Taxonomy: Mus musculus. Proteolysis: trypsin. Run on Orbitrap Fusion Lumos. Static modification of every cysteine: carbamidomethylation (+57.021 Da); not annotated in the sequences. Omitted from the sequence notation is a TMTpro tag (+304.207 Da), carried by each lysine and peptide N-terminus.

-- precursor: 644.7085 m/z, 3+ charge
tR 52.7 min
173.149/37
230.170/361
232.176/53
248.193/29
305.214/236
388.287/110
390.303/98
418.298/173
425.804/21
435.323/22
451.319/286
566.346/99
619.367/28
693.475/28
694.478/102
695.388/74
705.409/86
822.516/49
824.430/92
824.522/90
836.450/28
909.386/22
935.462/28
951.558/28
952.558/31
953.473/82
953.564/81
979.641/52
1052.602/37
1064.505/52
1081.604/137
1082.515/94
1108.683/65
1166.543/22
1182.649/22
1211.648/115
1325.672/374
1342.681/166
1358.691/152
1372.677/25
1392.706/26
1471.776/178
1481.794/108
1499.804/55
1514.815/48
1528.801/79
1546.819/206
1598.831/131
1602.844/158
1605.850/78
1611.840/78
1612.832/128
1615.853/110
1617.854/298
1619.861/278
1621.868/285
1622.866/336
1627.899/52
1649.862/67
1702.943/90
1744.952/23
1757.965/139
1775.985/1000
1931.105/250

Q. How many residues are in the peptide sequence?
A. Its length is 8 residues.

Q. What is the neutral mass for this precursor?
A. The neutral mass is 1931.104 Da, from (m/z − 1.00728) × 3.

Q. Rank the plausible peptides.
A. LKEEEEDK
Match confidence: 99%
Other candidates: none

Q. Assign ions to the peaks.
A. 305.214 is whole tag | 390.303 is a1 | 418.298 is b1 | 425.804 is b2++ | 451.319 is y1 | 566.346 is y2 | 619.367 is b5++ | 695.388 is y3 | 824.430 is y4 | 935.462 is y5-H2O | 953.473 is y5 | 979.641 is b3 | 1064.505 is y6-H2O | 1082.515 is y6 | 1108.683 is b4 | 1481.794 is b7 | 1514.815 is y7

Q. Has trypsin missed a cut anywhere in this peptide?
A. 1, namely after K2.

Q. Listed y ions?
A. y1, y2, y3, y4, y5, y6 and y7.